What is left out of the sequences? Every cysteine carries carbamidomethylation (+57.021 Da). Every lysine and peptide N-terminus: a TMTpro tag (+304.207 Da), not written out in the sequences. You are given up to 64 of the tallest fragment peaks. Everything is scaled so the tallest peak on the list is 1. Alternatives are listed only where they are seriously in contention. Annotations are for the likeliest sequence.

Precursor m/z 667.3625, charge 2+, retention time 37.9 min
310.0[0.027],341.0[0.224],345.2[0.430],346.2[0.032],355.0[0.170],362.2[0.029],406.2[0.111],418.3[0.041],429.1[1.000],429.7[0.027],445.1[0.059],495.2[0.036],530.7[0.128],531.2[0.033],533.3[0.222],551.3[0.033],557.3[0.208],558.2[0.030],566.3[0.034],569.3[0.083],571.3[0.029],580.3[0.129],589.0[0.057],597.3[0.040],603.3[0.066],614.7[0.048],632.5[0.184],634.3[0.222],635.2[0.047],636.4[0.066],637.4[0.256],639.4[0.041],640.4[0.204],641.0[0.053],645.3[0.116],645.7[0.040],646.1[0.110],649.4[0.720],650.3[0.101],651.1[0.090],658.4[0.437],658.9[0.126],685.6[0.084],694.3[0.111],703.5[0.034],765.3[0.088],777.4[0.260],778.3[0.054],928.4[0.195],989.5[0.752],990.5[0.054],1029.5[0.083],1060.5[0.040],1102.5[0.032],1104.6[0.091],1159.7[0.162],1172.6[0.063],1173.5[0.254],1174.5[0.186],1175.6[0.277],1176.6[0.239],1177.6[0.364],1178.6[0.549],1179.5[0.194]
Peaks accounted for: b6 989.5 | precursor-H2O++ 658.4 | y3 345.2 | b4 777.4 | y5 557.3 | b3 640.4 | y8 928.4 | b8 1159.7 | b8++ 580.3 | b7++ 530.7 | b1 406.2 | y6 694.3 | y7 765.3 | b2 569.3 | b4 M+1 778.3 | b6 M+1 990.5 | b7 1060.5 | b2-H2O 551.3 | y5 M+1 558.2
Hits:
- TYAHPDAVR: confident, 99%
Explained intensity: 34% | Precursor neutral mass: 1332.710 Da | Order not fixed by the main ion series: P5-D6

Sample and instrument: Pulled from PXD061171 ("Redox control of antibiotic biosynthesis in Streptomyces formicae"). organism=Streptomyces formicae. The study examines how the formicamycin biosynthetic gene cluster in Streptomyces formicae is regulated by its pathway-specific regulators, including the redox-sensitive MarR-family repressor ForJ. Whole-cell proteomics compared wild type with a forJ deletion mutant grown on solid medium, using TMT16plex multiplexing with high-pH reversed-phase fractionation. The sample: material: whole-cell biomass; medium: SFM agar; time: 5 days growth. Proteins were cut into peptides with trypsin. Spectra were recorded on Orbitrap Eclipse using CID fragmentation. The fragment scans are low resolution (about ±0.5 m/z).